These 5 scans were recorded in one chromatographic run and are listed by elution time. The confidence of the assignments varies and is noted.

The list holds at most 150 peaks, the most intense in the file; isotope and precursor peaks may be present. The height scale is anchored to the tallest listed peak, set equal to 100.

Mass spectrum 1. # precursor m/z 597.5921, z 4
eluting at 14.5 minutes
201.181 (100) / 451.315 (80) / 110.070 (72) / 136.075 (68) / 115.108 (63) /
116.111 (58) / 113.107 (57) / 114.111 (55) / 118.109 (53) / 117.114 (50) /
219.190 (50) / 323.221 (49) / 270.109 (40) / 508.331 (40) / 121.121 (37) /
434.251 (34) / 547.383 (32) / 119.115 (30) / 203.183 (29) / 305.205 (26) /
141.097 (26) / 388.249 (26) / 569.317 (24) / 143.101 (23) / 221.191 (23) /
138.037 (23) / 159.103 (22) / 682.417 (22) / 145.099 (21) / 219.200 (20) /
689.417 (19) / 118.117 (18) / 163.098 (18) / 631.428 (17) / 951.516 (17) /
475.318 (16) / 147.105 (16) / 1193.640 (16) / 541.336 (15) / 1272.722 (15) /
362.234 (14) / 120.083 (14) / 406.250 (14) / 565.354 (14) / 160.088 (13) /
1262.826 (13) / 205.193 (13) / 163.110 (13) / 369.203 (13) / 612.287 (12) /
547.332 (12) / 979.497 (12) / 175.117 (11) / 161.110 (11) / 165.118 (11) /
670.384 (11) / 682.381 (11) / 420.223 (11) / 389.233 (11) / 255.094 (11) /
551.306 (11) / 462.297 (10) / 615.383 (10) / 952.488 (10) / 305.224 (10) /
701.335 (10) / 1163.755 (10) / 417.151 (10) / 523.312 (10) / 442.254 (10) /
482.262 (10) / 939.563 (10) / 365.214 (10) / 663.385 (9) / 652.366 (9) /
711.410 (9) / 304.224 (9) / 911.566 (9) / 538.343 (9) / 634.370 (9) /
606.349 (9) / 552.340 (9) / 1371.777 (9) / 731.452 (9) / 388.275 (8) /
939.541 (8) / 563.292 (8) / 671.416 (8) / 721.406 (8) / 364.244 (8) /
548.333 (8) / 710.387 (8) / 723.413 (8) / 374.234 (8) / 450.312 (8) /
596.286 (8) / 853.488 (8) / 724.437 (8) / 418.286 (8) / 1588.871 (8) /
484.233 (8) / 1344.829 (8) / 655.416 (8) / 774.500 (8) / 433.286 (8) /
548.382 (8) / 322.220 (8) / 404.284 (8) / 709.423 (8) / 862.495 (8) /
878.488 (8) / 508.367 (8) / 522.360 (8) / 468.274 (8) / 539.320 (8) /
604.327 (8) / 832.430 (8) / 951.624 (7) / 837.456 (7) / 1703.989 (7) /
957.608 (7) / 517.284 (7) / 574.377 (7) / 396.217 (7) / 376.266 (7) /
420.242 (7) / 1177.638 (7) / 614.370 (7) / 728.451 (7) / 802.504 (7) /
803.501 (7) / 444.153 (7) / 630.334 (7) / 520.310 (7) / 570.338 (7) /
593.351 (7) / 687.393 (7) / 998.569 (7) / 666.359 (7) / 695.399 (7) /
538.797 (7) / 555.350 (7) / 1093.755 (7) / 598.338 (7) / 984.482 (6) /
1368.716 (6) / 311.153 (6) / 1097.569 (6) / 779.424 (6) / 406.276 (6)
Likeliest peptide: [+304.2054]-GLVDLHHPVVSQEYGK[+304.2054] isolated at M+1 [0.95]
Mods: an iTRAQ 8-plex tag on the N-terminus and an iTRAQ 8-plex tag on K16
Peak labels: H immonium = 110.070, tag reporter = 113.107, tag reporter = 114.111, tag reporter = 115.108, tag reporter = 116.111, tag reporter = 117.114, tag reporter = 118.109, tag reporter = 118.117, tag reporter = 119.115, tag reporter = 121.121, Y immonium = 136.075, b1+ = 362.234, y1+ = 451.315, b2+ = 475.318, y2+ = 508.331, b3+ = 574.377, y3+ = 671.416, b4+ = 689.417, a5+ = 774.500, b5+ = 802.504, b5+ iso1 = 803.501, a6+ = 911.566, b6+ = 939.563, y7-NH3+ = 1097.569, b9+ = 1272.722

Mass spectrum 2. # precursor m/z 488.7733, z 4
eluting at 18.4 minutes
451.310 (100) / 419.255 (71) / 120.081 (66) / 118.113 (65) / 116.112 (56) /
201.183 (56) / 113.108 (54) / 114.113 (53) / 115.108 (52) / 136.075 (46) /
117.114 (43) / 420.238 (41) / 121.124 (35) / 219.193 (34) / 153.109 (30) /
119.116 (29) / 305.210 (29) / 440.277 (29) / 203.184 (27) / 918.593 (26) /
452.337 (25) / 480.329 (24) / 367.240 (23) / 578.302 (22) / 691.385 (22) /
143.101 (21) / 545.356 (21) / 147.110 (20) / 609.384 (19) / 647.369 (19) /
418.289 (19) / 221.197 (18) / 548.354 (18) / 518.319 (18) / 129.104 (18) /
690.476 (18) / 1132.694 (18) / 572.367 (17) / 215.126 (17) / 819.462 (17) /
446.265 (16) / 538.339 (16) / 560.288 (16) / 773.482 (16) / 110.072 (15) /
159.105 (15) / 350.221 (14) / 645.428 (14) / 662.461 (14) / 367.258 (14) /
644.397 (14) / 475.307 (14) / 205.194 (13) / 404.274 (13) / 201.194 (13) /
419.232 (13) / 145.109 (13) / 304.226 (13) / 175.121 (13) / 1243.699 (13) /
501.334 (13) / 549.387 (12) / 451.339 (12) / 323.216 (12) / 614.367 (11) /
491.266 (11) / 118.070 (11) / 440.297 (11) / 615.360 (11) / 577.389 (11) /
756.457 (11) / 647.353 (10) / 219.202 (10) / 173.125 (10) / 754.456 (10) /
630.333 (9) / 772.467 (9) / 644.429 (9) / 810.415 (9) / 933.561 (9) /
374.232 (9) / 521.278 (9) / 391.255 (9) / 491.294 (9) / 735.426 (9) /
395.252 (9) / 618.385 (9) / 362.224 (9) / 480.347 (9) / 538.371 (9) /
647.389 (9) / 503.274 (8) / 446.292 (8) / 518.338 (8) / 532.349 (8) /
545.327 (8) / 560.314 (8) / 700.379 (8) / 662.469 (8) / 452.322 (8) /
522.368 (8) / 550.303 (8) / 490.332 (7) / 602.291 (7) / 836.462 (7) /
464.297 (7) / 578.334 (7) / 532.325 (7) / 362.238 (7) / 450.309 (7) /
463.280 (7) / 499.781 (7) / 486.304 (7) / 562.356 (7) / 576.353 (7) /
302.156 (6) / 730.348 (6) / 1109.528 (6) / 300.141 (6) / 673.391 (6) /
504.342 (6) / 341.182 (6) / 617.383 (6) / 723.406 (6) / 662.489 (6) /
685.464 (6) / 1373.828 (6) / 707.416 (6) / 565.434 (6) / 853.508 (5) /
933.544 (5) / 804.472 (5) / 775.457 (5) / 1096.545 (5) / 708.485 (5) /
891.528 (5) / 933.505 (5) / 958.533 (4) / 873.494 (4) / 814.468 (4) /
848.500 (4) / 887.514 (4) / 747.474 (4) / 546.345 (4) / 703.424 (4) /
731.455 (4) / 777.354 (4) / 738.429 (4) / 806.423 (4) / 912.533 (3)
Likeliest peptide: [+304.2054]-NIDYQTGVFASK[+304.2054] isolated at M+1 [0.95]
Mods: an iTRAQ 8-plex tag on the N-terminus and an iTRAQ 8-plex tag on K12
Species: Arachis hypogaea
Peak labels: tag reporter = 113.108, tag reporter = 114.113, tag reporter = 115.108, tag reporter = 116.112, tag reporter = 117.114, tag reporter = 118.113, tag reporter = 119.116, Y immonium = 136.075, cleaved tag = 305.210, a1+ = 391.255, b1+ = 419.255, y1+ = 451.310, a2+ = 504.342, b2+ = 532.349, y2+ = 538.339, y3+ = 609.384, b3-NH3+ = 630.333, b3+ = 647.369, y4-H2O+ = 738.429, y4+ = 756.457, b4+ = 810.415, y6+ = 912.533, b7+ = 1096.545

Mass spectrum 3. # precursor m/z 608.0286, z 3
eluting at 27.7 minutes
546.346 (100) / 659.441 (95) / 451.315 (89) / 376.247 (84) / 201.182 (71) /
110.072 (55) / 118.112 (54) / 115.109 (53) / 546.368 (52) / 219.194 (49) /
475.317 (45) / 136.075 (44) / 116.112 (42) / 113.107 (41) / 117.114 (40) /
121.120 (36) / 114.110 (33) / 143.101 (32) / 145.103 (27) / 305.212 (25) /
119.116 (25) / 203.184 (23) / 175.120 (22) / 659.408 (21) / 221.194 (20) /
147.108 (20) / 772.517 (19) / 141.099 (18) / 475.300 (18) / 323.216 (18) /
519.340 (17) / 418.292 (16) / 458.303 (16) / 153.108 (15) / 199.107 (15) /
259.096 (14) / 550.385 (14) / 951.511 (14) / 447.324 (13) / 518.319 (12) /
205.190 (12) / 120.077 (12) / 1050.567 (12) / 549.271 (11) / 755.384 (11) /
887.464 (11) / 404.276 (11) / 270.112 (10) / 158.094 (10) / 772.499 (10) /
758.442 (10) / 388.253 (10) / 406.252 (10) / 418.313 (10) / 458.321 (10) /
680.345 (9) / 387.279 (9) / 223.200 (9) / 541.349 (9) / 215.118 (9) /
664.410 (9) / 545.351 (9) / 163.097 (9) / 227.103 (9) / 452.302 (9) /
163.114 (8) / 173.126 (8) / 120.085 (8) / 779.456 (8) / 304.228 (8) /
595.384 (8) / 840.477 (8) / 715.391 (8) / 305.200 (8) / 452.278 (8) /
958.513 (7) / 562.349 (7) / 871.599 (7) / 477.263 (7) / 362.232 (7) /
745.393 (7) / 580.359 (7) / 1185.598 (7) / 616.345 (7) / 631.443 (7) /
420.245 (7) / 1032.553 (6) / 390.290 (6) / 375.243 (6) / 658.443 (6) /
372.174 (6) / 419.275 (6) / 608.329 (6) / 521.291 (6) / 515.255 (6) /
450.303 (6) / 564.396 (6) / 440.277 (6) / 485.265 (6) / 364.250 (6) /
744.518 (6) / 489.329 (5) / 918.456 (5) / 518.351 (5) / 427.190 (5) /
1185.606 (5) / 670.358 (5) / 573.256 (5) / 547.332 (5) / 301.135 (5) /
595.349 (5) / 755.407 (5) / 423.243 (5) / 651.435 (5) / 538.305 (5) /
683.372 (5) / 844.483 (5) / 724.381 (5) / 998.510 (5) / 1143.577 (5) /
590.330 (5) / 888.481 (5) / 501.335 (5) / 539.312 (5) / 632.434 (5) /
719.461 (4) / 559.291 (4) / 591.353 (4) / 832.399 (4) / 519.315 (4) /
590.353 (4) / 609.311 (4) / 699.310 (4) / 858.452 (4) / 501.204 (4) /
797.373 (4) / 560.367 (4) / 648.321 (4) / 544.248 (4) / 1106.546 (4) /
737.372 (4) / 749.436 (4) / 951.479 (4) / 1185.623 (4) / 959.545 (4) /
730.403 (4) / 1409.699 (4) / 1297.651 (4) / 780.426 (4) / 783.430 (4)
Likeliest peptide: [+304.2054]-AVALIVGDNN[+0.9840]VK[+304.2054] [0.50] or [+304.2054]-AVALIVGDN[+0.9840]NVK[+304.2054] [0.45]
These differ only in where the modification sits.
Peak labels, assuming the first: tag reporter = 113.107, tag reporter = 114.110, tag reporter = 115.109, tag reporter = 116.112, tag reporter = 117.114, tag reporter = 118.112, tag reporter = 119.116, tag reporter = 121.120, cleaved tag = 305.212, b1+ = 376.247, a2+ = 447.324, y1+ = 451.315, b2+ = 475.317, a3+ = 518.351, b3+ = 546.346, y2+ = 550.385, a4+ = 631.443, b4+ = 659.441, b5+ = 772.517, y4+ = 779.456, b6+ = 871.599, y6+ = 951.511, y7-H2O+ = 1032.553, y7+ = 1050.567

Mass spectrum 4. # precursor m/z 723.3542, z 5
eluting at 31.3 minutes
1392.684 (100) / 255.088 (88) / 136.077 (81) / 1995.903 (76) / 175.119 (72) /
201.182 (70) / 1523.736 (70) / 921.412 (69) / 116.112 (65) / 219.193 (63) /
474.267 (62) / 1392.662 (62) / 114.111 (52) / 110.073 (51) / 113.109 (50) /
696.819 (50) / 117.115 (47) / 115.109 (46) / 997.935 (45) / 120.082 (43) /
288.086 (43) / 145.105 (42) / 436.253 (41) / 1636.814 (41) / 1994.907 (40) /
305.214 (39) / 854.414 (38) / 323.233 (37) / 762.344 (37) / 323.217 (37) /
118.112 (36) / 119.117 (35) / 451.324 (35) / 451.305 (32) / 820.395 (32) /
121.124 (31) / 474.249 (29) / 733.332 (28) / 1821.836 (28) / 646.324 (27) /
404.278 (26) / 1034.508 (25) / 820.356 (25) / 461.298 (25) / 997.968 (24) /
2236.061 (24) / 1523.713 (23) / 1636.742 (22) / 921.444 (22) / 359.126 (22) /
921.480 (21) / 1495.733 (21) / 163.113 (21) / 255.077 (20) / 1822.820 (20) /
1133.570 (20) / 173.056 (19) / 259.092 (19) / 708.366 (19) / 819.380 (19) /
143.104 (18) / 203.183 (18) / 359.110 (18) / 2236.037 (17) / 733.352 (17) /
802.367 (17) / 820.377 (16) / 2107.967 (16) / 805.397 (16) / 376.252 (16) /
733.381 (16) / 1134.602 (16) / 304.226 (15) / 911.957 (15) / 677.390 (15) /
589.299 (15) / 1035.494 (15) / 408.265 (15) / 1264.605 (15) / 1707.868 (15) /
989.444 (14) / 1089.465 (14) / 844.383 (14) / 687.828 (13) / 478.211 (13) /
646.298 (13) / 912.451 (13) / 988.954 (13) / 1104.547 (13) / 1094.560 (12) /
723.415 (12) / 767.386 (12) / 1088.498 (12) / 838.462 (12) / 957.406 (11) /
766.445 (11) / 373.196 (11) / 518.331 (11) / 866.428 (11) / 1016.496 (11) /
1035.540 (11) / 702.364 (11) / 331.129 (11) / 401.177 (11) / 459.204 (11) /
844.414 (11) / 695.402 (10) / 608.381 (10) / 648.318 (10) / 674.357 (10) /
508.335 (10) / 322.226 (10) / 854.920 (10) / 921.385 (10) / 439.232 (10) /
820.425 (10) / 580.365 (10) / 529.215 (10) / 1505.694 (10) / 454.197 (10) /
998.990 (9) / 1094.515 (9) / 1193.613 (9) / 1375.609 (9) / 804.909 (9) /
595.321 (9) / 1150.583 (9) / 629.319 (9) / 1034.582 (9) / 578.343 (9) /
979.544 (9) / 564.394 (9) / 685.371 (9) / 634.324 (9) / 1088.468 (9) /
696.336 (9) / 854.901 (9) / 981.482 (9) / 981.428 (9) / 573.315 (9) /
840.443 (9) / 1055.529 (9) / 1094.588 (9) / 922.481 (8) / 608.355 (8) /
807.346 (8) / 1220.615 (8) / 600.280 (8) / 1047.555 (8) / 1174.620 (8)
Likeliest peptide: [+304.2054]-MHEGRPHAGDMIAN[+0.9840]GDIQLMVITSSGDALDR [0.90]
Mods: an iTRAQ 8-plex tag on the N-terminus and deamidation on N14
Peak labels: H immonium = 110.073, tag reporter = 113.109, tag reporter = 114.111, tag reporter = 115.109, tag reporter = 116.112, tag reporter = 117.115, tag reporter = 118.112, tag reporter = 119.117, y1+ = 175.119, cleaved tag = 305.214, a1+ = 408.265, b1+ = 436.253, y4+ = 474.267, b2+ = 573.315, y5+ = 589.299, y6+ = 646.324, a3+ = 674.357, b10-H2O++ = 687.828, b3+ = 702.364, y7+ = 733.352, y8-H2O+ = 802.367, y8+ = 820.395, b13++ = 854.414, b13++ iso1 = 854.920, y9+ = 921.412, b16-H2O++ = 988.954, b16-NH3++ = 989.444, b16++ = 997.968, y10-H2O+ = 1016.496, y10+ = 1034.508, y11+ = 1133.570, b8+ = 1220.615, y12+ = 1264.605, b10+ = 1392.684, a11+ = 1495.733, b11-H2O+ = 1505.694, b11+ = 1523.713, b12+ = 1636.814, b13+ = 1707.868, b16+ = 1994.907, b16+ iso1 = 1995.903, b17+ = 2107.967, b18+ = 2236.061

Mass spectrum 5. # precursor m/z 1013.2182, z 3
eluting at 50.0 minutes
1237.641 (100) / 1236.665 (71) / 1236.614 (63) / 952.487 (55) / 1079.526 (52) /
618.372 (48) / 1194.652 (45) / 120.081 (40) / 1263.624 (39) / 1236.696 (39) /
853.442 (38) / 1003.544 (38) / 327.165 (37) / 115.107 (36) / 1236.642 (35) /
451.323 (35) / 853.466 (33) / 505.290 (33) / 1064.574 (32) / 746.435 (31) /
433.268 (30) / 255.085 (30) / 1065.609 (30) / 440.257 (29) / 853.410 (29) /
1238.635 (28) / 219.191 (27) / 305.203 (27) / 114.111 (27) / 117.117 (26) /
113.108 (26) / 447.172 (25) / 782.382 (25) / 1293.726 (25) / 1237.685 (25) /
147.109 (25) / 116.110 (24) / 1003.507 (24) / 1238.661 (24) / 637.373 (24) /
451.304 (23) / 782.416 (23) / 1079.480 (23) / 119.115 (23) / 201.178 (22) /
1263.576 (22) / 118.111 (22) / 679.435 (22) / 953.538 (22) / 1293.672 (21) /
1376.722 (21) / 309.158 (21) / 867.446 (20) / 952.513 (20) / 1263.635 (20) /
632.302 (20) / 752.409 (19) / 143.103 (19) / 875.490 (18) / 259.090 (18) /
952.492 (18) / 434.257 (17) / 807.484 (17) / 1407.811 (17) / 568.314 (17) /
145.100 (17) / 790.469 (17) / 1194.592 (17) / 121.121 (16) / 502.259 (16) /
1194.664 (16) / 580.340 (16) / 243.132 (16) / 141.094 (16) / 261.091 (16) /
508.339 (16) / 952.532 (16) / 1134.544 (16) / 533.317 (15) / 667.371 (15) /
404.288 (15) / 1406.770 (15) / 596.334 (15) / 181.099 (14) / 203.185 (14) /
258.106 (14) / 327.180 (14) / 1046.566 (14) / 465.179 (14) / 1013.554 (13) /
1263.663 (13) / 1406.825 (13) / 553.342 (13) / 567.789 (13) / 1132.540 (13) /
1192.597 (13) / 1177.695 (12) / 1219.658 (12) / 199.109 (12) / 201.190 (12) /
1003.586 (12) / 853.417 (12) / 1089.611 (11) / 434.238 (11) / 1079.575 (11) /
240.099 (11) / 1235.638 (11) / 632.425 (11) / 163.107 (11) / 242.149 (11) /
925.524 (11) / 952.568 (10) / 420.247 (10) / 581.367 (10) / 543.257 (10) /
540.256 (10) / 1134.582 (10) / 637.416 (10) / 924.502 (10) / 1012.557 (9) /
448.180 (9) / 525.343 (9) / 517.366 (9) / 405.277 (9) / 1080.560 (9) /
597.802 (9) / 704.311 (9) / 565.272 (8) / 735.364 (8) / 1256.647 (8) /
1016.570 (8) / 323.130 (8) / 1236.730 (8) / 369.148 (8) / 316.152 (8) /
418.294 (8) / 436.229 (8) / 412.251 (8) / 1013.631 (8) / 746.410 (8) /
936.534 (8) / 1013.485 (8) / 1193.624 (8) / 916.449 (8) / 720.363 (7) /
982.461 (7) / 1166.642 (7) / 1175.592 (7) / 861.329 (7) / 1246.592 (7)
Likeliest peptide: [+304.2054]-QYADAVIEVLPTQLIPDDN[+0.9840]EGK[+304.2054] [0.99]
Mods: an iTRAQ 8-plex tag on the N-terminus, deamidation on N19 and an iTRAQ 8-plex tag on K22
Species: Arachis hypogaea
Peak labels: tag reporter = 113.108, tag reporter = 114.111, tag reporter = 115.107, tag reporter = 116.110, tag reporter = 117.117, tag reporter = 118.111, tag reporter = 119.115, tag reporter = 121.121, a1+ = 405.277, b1+ = 433.268, y1+ = 451.323, y2+ = 508.339, y7++ = 540.256, b2+ = 596.334, y3+ = 637.373, b3+ = 667.371, y4+ = 752.409, b5+ = 853.442, y5+ = 867.446, b6+ = 952.513, y6+ = 982.461, b7+ = 1065.609, y7+ = 1079.526, a8+ = 1166.642, y8-NH3+ = 1175.592, y8+ = 1192.597, b8+ = 1194.652, b9+ = 1293.726, b10+ = 1406.770

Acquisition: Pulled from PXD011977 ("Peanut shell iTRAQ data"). This sample is of Arachis hypogaea origin. Proteins were cut into peptides with trypsin. For these measurements the instrument was TripleTOF 5600.